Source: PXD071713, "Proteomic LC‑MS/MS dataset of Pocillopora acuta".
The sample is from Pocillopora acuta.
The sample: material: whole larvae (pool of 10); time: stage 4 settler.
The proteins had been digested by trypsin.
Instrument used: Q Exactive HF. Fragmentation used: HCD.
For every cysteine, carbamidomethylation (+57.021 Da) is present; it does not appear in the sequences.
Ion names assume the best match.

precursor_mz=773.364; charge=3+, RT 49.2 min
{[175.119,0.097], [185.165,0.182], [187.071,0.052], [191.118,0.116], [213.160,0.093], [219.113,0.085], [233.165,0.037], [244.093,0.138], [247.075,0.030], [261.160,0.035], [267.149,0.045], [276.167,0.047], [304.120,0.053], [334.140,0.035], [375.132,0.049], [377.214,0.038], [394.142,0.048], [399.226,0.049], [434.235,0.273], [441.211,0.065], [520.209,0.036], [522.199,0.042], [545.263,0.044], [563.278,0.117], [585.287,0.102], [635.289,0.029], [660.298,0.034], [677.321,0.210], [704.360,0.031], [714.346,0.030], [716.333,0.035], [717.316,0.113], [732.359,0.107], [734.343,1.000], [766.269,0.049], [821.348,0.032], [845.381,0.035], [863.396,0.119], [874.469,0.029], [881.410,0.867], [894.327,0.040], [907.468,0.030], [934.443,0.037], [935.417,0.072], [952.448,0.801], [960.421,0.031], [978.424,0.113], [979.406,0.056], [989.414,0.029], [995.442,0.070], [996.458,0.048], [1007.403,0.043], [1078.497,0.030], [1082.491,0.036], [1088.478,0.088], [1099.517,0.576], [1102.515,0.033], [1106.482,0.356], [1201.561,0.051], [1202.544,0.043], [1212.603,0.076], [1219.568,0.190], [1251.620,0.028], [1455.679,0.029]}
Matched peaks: y1 = 175.12, a2 = 185.17, GE internal = 187.07, FA-CO internal = 191.12, b2 = 213.16, FA internal = 219.11, LF-CO internal = 233.17, DQ internal = 244.09, MD internal = 247.08, LF internal = 261.16, y2 = 276.17, GEF internal = 334.14, MDQ internal = 375.13, y3 = 377.21, FMD internal = 394.14, b4 = 399.23, y4 = 434.24, y8^2 = 441.21, FMDQ internal = 522.20, y5-H2O = 545.26, y5 = 563.28, b6 = 585.29, y6-NH3 = 660.30, y6 = 677.32, a7 = 704.36, b7-H2O = 714.35, y7-H2O = 716.33, y7-NH3 = 717.32, b7 = 732.36, y7 = 734.34, b8-H2O = 845.38, b8 = 863.40, y8 = 881.41, y9-H2O = 934.44, y9-NH3 = 935.42, y9 = 952.45, b9 = 978.42, y10-NH3 = 1082.49, b10-H2O = 1088.48, y10 = 1099.52, b10 = 1106.48, b11-H2O = 1201.56, b11-NH3 = 1202.54, y11 = 1212.60, b11 = 1219.57, y13 = 1455.68
Suggested sequence: LVGEGEFMDQLFAFGNEGTTR
Confidence in the match: 99%
Modifications: none; Theoretical neutral mass: 2317.0685 Da; Explained intensity: 91%; Bonds covered: 17 of 20; Residues whose order the peaks leave open: L1-V2, G3-E4, G5-E6